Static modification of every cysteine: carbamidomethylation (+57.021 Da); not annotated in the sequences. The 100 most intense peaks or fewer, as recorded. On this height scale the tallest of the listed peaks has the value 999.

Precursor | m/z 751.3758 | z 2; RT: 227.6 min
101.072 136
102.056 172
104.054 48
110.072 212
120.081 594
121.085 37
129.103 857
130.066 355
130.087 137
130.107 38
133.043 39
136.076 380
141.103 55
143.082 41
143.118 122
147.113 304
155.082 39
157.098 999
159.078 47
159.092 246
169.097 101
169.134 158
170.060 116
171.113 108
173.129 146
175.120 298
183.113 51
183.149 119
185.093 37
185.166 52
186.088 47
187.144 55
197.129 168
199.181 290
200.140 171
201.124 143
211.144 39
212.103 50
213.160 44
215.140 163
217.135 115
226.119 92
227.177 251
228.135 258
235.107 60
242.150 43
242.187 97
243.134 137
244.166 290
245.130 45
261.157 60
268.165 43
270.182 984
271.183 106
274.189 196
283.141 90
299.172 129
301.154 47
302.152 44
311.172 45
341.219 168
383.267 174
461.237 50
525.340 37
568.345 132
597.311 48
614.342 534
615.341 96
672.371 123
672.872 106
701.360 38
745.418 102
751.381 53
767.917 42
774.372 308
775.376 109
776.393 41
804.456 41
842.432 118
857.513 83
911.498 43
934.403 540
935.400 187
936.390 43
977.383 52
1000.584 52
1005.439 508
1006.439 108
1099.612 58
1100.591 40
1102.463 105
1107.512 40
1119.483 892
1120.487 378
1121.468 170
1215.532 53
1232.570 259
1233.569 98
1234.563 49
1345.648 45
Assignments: 129.103 is a1; 130.107 is a1 isotope; 133.043 is Imm-C(cam); 155.082 is int(PG); 157.098 is b1; 159.092 is Imm-W; 175.120 is y1; 186.088 is int(NA); 199.181 is int(LL-CO); 200.140 is int(LN-CO); 227.177 is int(LL); 228.135 is int(LN); 242.187 is a2; 270.182 is b2; 271.183 is b2 isotope; 274.189 is y2; 299.172 is int(LNA); 341.219 is int(LLN); 383.267 is b3; 568.345 is b5; 597.311 is y5-NH3; 614.342 is y5; 615.341 is y5 isotope; 774.372 is y6; 775.376 is y6 isotope; 934.403 is y7; 935.400 is y7 isotope; 1005.439 is y8; 1006.439 is y8 isotope; 1102.463 is y9-NH3; 1119.483 is y9; 1120.487 is y9 isotope; 1215.532 is y10-NH3; 1232.570 is y10; 1233.569 is y10 isotope; 1234.563 is y10 2nd isotope; 1345.648 is y11
Leading candidate: [Carbamyl]-ILLNACCPGWVR (secure, 99%)
Mods: carbamylation on the N-terminus
Elemental formula: C65H104N20O17S2
Source protein: Carbonyl reductase [NADPH] 1 (CBR1, P16152)
Neutral mass: 1500.737 Da

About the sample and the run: Species of origin: Homo sapiens. Conditions of this sample: material: cell line; strain: IGROV1CP. Cleavage enzyme: trypsin. Fragmented using HCD.